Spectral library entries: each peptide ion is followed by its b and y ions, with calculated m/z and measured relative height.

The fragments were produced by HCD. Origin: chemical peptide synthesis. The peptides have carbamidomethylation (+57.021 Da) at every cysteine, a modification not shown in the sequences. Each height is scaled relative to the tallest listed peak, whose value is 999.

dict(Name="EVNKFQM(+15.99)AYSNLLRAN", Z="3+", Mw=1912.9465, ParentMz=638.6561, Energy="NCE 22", ions=[
    (133.061, 145, "y1"),
    (204.098, 90, "y2"),
    (229.118, 133, "b2"),
    (293.687, 34, "y5^2"),
    (343.161, 37, "b3"),
    (350.709, 45, "y6^2"),
    (360.199, 283, "y3"),
    (373.695, 16, "b6^2"),
    (394.225, 140, "y7^2"),
    (447.213, 152, "b7^2"),
    (471.256, 23, "b4"),
    (473.283, 897, "y4"),
    (475.756, 123, "y8^2"),
    (482.731, 348, "b8^2"),
    (511.275, 29, "y9^2"),
    (564.263, 214, "b9^2"),
    (584.793, 93, "y10^2"),
    (586.367, 282, "y5"),
    (607.779, 122, "b10^2"),
    (618.325, 31, "b5"),
    (648.822, 55, "y11^2"),
    (664.801, 97, "b11^2"),
    (700.410, 414, "y6"),
    (721.343, 410, "b12^2"),
    (722.356, 78, "y12^2"),
    (746.383, 49, "b6"),
    (777.885, 39, "b13^2"),
    (786.404, 57, "y13^2"),
    (787.442, 999, "y7"),
    (843.425, 489, "y14^2"),
    (855.935, 92, "b14^2"),
    (891.454, 112, "b15^2"),
    (893.419, 40, "b7"),
    (950.505, 265, "y8"),
    (964.456, 141, "b8"),
    (1021.543, 107, "y9"),
    (1127.519, 50, "b9"),
    (1168.578, 19, "y10"),
    (1214.551, 24, "b10")
])

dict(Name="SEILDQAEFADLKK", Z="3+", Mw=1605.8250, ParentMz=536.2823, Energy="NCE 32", ions=[
    (147.113, 320, "y1"),
    (217.082, 999, "b2"),
    (275.208, 155, "y2"),
    (330.166, 222, "b3"),
    (361.216, 44, "y6^2"),
    (388.292, 140, "y3"),
    (443.250, 54, "b4"),
    (461.256, 61, "y8^2"),
    (503.319, 116, "y4"),
    (525.285, 135, "y9^2"),
    (558.277, 76, "b5"),
    (574.356, 159, "y5"),
    (582.798, 292, "y10^2"),
    (639.340, 434, "y11^2"),
    (686.336, 32, "b6"),
    (695.882, 338, "y12^2"),
    (721.424, 320, "y6"),
    (757.373, 55, "b7"),
    (760.404, 34, "y13^2"),
    (850.467, 229, "y7"),
    (921.504, 261, "y8"),
    (1049.563, 73, "y9"),
    (1164.589, 179, "y10"),
    (1277.674, 30, "y11")
])

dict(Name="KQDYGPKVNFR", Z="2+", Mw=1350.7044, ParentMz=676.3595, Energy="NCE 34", ions=[
    (175.119, 687, "y1"),
    (257.161, 152, "b2"),
    (322.187, 66, "y2"),
    (372.188, 246, "b3"),
    (380.727, 123, "y6^2"),
    (409.238, 170, "y7^2"),
    (436.230, 183, "y3"),
    (490.769, 387, "y8^2"),
    (535.299, 190, "y4"),
    (548.283, 164, "y9^2"),
    (592.273, 42, "b5"),
    (612.312, 267, "y10^2"),
    (663.394, 68, "y5"),
    (760.446, 431, "y6"),
    (817.468, 830, "y7"),
    (916.489, 51, "b8"),
    (980.531, 787, "y8"),
    (1095.558, 999, "y9")
])

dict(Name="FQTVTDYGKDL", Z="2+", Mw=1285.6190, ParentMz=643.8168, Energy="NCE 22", ions=[
    (247.129, 129, "y2"),
    (276.134, 722, "b2"),
    (377.182, 194, "b3"),
    (432.245, 186, "y4"),
    (476.250, 83, "b4"),
    (578.269, 151, "b10^2"),
    (595.309, 119, "y5"),
    (710.336, 121, "y6"),
    (811.383, 354, "y7"),
    (910.452, 157, "y8"),
    (1011.499, 999, "y9")
])

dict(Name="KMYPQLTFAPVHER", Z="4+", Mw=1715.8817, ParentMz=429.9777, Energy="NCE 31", ions=[
    (175.119, 146, "y1"),
    (260.143, 36, "b2"),
    (260.633, 34, "b4^2"),
    (270.648, 23, "y4^2"),
    (304.162, 87, "y2"),
    (319.174, 739, "y5^2"),
    (319.503, 11, "y8^3"),
    (324.662, 30, "b5^2"),
    (354.693, 320, "y6^2"),
    (423.206, 433, "b3"),
    (428.227, 118, "y7^2"),
    (431.728, 10, "b7^2"),
    (432.235, 12, "y11^3"),
    (441.220, 322, "y3"),
    (478.751, 90, "y8^2"),
    (505.262, 15, "b8^2"),
    (520.259, 87, "b4"),
    (535.293, 26, "y9^2"),
    (540.289, 190, "y4"),
    (637.342, 999, "y5"),
    (638.842, 25, "b11^2"),
    (648.317, 273, "b5"),
    (708.379, 401, "y6"),
    (761.401, 45, "b6"),
    (855.447, 120, "y7"),
    (862.449, 9, "b7"),
    (956.495, 27, "y8")
])

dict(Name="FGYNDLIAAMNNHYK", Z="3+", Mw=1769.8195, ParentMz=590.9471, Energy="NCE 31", ions=[
    (147.113, 577, "y1"),
    (205.097, 226, "b2"),
    (310.176, 110, "y2"),
    (439.203, 171, "y7^2"),
    (447.235, 145, "y3"),
    (474.721, 161, "y8^2"),
    (531.263, 178, "y9^2"),
    (561.278, 101, "y4"),
    (587.805, 94, "y10^2"),
    (597.230, 259, "b5"),
    (645.319, 138, "y11^2"),
    (675.321, 237, "y5"),
    (702.340, 187, "y12^2"),
    (710.314, 221, "b6"),
    (806.361, 405, "y6"),
    (812.383, 295, "y14^2"),
    (877.398, 591, "y7"),
    (948.436, 999, "y8"),
    (1061.520, 234, "y9")
])

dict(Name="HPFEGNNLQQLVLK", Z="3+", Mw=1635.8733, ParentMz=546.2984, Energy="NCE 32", ions=[
    (147.113, 277, "y1"),
    (235.119, 355, "b2"),
    (256.119, 10, "b4^2"),
    (260.197, 363, "y2"),
    (284.629, 19, "b5^2"),
    (341.651, 24, "b6^2"),
    (359.265, 190, "y3"),
    (382.187, 146, "b3"),
    (398.672, 171, "b7^2"),
    (421.279, 40, "y7^2"),
    (455.214, 97, "b8^2"),
    (472.349, 230, "y4"),
    (511.230, 233, "b4"),
    (519.244, 43, "b9^2"),
    (568.251, 150, "b5"),
    (583.273, 62, "b10^2"),
    (600.408, 459, "y5"),
    (639.815, 31, "b11^2"),
    (682.294, 428, "b6"),
    (728.466, 969, "y6"),
    (796.337, 999, "b7"),
    (841.551, 140, "y7"),
    (909.421, 143, "b8"),
    (955.594, 17, "y8"),
    (1037.480, 44, "b9"),
    (1165.538, 31, "b10")
])

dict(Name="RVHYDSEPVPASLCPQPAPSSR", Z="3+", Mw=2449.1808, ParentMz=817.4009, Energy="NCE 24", ions=[
    (349.183, 46, "y3"),
    (420.222, 240, "y8^2"),
    (444.204, 73, "b7^2"),
    (446.236, 164, "y4"),
    (492.730, 435, "b8^2"),
    (500.237, 170, "y9^2"),
    (542.265, 270, "b9^2"),
    (614.326, 477, "y6"),
    (626.309, 98, "b11^2"),
    (669.826, 83, "b12^2"),
    (684.340, 836, "y13^2"),
    (726.367, 74, "b13^2"),
    (742.384, 57, "y7"),
    (806.383, 243, "b14^2"),
    (839.437, 999, "y8"),
    (887.401, 176, "b7"),
    (918.939, 76, "b16^2"),
    (999.468, 341, "y9"),
    (1083.522, 751, "b9"),
    (1367.674, 295, "y13"),
    (1451.728, 83, "b13")
])

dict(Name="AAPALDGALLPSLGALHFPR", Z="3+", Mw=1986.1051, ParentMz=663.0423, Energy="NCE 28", ions=[
    (143.081, 138, "b2"),
    (175.119, 54, "y1"),
    (240.134, 152, "b3"),
    (272.172, 135, "y2"),
    (278.653, 32, "y4^2"),
    (311.171, 233, "b4"),
    (335.195, 35, "y5^2"),
    (370.714, 29, "y6^2"),
    (399.224, 60, "y7^2"),
    (419.240, 124, "y3"),
    (424.255, 170, "b5"),
    (455.767, 52, "y8^2"),
    (539.282, 52, "b6"),
    (547.809, 999, "y10^2"),
    (556.299, 208, "y4"),
    (604.351, 399, "y11^2"),
    (660.893, 268, "y12^2"),
    (667.341, 62, "b8"),
    (669.383, 92, "y5"),
    (696.411, 89, "y13^2"),
    (724.922, 455, "y14^2"),
    (740.420, 65, "y6"),
    (782.436, 641, "y15^2"),
    (797.442, 331, "y7"),
    (838.978, 579, "y16^2"),
    (874.496, 203, "y17^2"),
    (893.509, 60, "b10"),
    (923.023, 323, "y18^2"),
    (997.558, 59, "y9"),
    (1094.611, 813, "y10"),
    (1207.695, 73, "y11")
])

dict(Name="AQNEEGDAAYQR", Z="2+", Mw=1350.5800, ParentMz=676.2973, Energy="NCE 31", ions=[
    (175.119, 298, "y1"),
    (200.103, 769, "b2"),
    (303.178, 153, "y2"),
    (314.146, 194, "b3"),
    (443.188, 159, "b4"),
    (466.241, 337, "y3"),
    (537.278, 270, "y4"),
    (608.315, 568, "y5"),
    (780.363, 999, "y7"),
    (909.406, 855, "y8"),
    (1038.449, 298, "y9"),
    (1152.492, 998, "y10")
])

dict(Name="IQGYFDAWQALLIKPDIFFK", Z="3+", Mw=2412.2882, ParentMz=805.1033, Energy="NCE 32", ions=[
    (147.113, 251, "y1"),
    (242.150, 933, "b2"),
    (294.181, 373, "y2"),
    (299.171, 416, "b3"),
    (441.250, 267, "y3"),
    (447.758, 38, "y7^2"),
    (554.334, 304, "y4"),
    (652.902, 39, "y11^2"),
    (716.932, 161, "y12^2"),
    (766.413, 999, "y6"),
    (809.971, 237, "y13^2"),
    (845.490, 197, "y14^2"),
    (894.508, 731, "y7"),
    (903.003, 196, "y15^2"),
    (976.538, 284, "y16^2"),
    (1007.592, 465, "y8"),
    (1058.069, 39, "y17^2"),
    (1086.580, 346, "y18^2"),
    (1120.677, 440, "y9"),
    (1180.542, 38, "b10"),
    (1233.760, 324, "y10"),
    (1304.798, 358, "y11"),
    (1432.856, 178, "y12")
])

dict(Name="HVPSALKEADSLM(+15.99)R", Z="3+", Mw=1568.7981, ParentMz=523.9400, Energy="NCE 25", ions=[
    (175.119, 9, "y1"),
    (237.135, 447, "b2"),
    (431.743, 20, "b8^2"),
    (467.261, 10, "b9^2"),
    (483.240, 29, "y8^2"),
    (492.257, 21, "b5"),
    (522.270, 58, "y4"),
    (524.775, 39, "b10^2"),
    (575.300, 8, "y10^2"),
    (605.341, 84, "b6"),
    (618.816, 6, "y11^2"),
    (637.297, 52, "y5"),
    (667.343, 999, "y12^2"),
    (708.334, 71, "y6"),
    (716.877, 52, "y13^2"),
    (733.436, 10, "b7"),
    (837.377, 101, "y7"),
    (965.472, 24, "y8")
])

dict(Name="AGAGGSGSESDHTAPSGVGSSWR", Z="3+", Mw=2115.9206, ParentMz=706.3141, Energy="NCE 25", ions=[
    (129.066, 363, "b2"),
    (175.119, 82, "y1"),
    (200.103, 790, "b3"),
    (257.124, 179, "b4"),
    (314.146, 179, "b5"),
    (401.178, 84, "b6"),
    (466.733, 633, "y9^2"),
    (557.723, 123, "b13^2"),
    (592.284, 361, "y5"),
    (593.242, 211, "b14^2"),
    (621.305, 71, "y12^2"),
    (722.334, 148, "y14^2"),
    (748.374, 229, "y7"),
    (830.372, 249, "y16^2"),
    (835.406, 117, "y8"),
    (858.882, 511, "y17^2"),
    (902.398, 362, "y18^2"),
    (930.909, 444, "y19^2"),
    (932.458, 846, "y9"),
    (959.420, 999, "y20^2"),
    (994.938, 110, "y21^2"),
    (1003.496, 194, "y10"),
    (1023.449, 107, "y22^2"),
    (1185.477, 158, "b14")
])